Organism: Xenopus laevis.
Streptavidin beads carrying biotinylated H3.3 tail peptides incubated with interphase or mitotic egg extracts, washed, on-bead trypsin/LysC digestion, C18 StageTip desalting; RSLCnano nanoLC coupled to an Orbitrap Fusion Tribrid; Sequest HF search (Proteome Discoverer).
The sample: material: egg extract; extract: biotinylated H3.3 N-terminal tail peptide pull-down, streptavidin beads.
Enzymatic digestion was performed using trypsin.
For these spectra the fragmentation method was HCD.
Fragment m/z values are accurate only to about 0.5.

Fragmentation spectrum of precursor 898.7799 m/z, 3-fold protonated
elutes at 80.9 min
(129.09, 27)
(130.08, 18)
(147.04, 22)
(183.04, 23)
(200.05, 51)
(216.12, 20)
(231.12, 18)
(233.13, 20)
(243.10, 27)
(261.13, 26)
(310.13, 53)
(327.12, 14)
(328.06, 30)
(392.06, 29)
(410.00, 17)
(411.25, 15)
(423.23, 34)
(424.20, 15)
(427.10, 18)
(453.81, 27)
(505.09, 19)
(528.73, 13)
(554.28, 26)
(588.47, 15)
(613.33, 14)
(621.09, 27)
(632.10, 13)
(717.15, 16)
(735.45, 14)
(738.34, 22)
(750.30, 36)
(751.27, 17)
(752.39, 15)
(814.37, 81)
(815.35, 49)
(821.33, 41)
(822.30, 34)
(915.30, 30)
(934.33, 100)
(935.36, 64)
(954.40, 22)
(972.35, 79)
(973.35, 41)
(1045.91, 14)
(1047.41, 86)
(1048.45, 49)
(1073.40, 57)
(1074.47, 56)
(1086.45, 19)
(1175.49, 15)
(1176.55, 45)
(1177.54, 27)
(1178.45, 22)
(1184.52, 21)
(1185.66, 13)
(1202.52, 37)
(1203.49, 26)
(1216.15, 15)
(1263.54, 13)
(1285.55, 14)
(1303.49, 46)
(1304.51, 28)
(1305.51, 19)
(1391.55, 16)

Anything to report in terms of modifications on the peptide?
The answer is no.

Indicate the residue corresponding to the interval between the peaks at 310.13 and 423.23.
Observed 113.10, residue mass 113.08, matched to leucine or isoleucine (L/I).

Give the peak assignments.
129.09: y1-H2O; 147.04: y1; 183.04: b2-NH3; 200.05: b2; 310.13: y2; 328.06: b3; 411.25: b7++; 423.23: y3; 427.10: b4; 554.28: y4; 613.33: b5; 738.34: b13-NH3++ or b13-H2O++; 750.30: b6; 751.27: b6 13C; 814.37: y6; 815.35: y6 13C; 821.33: b7; 915.30: y7; 934.33: b8; 935.36: b8 13C; 954.40: y8-H2O; 972.35: y8; 973.35: y8 13C; 1047.41: b9; 1048.45: b9 13C; 1073.40: y9; 1176.55: b10; 1177.54: b10 13C; 1202.52: y10; 1203.49: y10 13C; 1263.54: b11; 1285.55: y11-H2O; 1303.49: y11; 1304.51: y11 13C; 1391.55: b12

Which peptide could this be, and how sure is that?
* AQQVWHAIIESQTETGTPYMLYK - 99%

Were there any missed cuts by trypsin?
No missed cleavages.